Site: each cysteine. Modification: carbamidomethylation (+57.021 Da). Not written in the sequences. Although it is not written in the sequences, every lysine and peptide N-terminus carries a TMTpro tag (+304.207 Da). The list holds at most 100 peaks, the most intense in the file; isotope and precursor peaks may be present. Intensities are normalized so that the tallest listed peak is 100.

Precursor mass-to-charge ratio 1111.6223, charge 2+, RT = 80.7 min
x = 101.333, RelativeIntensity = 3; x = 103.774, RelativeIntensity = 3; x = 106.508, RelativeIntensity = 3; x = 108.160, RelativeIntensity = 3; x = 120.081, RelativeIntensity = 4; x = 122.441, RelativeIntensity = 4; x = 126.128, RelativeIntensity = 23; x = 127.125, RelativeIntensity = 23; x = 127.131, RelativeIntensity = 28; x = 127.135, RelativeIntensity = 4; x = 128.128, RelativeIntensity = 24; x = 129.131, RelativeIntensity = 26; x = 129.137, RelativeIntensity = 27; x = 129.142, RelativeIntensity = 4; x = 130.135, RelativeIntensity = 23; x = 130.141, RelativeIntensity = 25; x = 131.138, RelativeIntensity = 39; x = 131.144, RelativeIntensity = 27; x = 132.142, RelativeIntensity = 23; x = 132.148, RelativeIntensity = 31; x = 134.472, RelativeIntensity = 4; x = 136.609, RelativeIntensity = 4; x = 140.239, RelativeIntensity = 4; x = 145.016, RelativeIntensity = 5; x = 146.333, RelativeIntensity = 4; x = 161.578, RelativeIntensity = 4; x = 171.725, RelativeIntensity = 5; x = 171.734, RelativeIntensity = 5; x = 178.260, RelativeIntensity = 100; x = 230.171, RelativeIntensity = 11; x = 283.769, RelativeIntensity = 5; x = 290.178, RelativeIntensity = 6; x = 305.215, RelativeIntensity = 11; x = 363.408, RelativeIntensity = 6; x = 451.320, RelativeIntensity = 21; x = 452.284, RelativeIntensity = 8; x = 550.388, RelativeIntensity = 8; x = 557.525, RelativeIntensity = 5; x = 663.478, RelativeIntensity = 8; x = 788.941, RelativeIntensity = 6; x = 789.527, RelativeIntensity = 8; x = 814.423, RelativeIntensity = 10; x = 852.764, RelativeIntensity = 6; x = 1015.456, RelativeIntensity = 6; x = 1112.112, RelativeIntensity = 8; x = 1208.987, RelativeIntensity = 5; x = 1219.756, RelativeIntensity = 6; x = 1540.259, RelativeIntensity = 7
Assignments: 451.320 y1 +K, 550.388 y2 +V, 663.478 y3 +L, 452.284 b1 +F, 814.423 b5, 120.081 Imm-F, 305.215 cleaved tag, 126.128 tag reporter, 127.125 tag reporter, 127.131 tag reporter, 127.135 tag reporter, 128.128 tag reporter, 129.131 tag reporter, 129.137 tag reporter, 129.142 tag reporter, 130.135 tag reporter, 130.141 tag reporter, 131.138 tag reporter, 131.144 tag reporter, 132.142 tag reporter, 132.148 tag reporter
Proposed peptide: FSSSTFEQVNQLVK - good
PTMs: only the fixed ones
Elemental formula: C88[13C]14H162N20[15N]4O30
Monoisotopic mass: 2221.2240 Da
Mass error: +2.7 ppm
Backbone bonds with an ion: 5 of 13
Protein match: Vitamin D-binding protein (Gc, P21614)
Taxon: Mus musculus
Measured neutral mass: 2221.230 Da

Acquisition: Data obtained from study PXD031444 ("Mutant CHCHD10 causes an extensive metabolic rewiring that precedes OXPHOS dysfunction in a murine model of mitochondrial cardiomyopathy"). The sample was taken from Mus musculus. The sample: material: heart. Protease for the digest: trypsin. How were the spectra acquired? On Orbitrap Fusion Lumos, using HCD.